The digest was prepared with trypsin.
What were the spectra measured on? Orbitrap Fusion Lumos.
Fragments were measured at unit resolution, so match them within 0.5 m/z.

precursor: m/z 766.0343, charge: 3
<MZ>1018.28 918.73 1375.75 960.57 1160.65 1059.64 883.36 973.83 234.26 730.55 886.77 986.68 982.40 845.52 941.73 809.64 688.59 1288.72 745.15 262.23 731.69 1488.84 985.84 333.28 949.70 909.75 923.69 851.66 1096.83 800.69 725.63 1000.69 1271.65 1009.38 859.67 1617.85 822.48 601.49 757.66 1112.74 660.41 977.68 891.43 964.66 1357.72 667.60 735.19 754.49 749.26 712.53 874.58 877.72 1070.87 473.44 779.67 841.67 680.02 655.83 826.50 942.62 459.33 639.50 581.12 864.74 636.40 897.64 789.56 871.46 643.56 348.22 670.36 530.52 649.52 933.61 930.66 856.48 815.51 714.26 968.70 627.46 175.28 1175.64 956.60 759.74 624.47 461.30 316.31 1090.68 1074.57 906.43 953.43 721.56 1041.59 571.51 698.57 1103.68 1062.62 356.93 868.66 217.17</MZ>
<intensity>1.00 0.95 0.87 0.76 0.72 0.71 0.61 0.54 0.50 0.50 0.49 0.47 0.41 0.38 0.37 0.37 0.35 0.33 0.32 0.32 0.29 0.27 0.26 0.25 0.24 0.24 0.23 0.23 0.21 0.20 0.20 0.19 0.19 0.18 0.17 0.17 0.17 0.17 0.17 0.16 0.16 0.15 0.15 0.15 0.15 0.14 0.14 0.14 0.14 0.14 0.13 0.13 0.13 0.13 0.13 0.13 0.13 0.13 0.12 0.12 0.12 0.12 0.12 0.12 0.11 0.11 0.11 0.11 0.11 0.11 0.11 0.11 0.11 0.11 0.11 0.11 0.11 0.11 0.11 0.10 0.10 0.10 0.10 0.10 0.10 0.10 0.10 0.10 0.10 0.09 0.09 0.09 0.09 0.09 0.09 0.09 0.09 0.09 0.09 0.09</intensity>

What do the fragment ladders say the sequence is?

The neutral mass is 2295.081 Da for the 3+ precursor at m/z 766.0343.

y series, read from the C-terminus, beginning at water plus a proton (19.018):
y1 175.28: +156.26 = R
y ion 473.44: +298.16 = an unread stretch
y ion 601.49: +128.05 = K/Q
y ion 730.55: +129.06 = E
y ion 845.52: +114.97 = D
y ion 960.57: +115.05 = D
y ion 1059.64: +99.07 = V
y ion 1160.65: +101.01 = T
y ion 1288.72: +128.07 = K/Q
y ion 1375.75: +87.03 = S
y ion 1488.84: +113.09 = L/I
y ion 1617.85: +129.01 = E
End of the y ladder to MH+: 678.24 = an unread stretch

b series, read from the N-terminus, starting from a proton (1.007):
b2 262.23: +261.22 = a gap that fits C(+57.02) + T, or F + N, or M(+15.99) + N (order open)
b3 333.28: +71.05 = A
b4 461.30: +128.02 = K/Q

b 461.30 plus y 1617.85 differs from the neutral mass plus two protons by 217.95 = a gap that fits A + F, or A + M(+15.99), or M + S (order open)

Result: (261.22 Da)A(K/Q)(217.95 Da)ELS(K/Q)TVDDE(K/Q)(298.16 Da)R, incomplete where a mass is shown. L stands for leucine or isoleucine, which have the same mass.

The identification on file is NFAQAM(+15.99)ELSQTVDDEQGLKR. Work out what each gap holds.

261.22 = NF (calculated 261.111)
217.95 = AM(+15.99) (calculated 218.073)
298.16 = GLK (calculated 298.200)
Total: 2295.080 Da calculated, 2295.081 Da from the precursor.

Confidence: secure
Peak identities:
175.28	y1
473.44	y4
601.49	y5
730.55	y6
845.52	y7
960.57	y8
1059.64	y9
530.52	y9++
1160.65	y10
581.12	y10++
1288.72	y11
1375.75	y12
688.59	y12++
1488.84	y13
745.15	y13++
1617.85	y14
809.64	y14++
883.36	y15++
918.73	y16++
982.40	y17++
1018.28	y18++
262.23	b2
333.28	b3
461.30	b4
712.53	y6-H2O
1041.59	y9-H2O
1271.65	y11-NH3
234.26	a2
731.69	y6 13C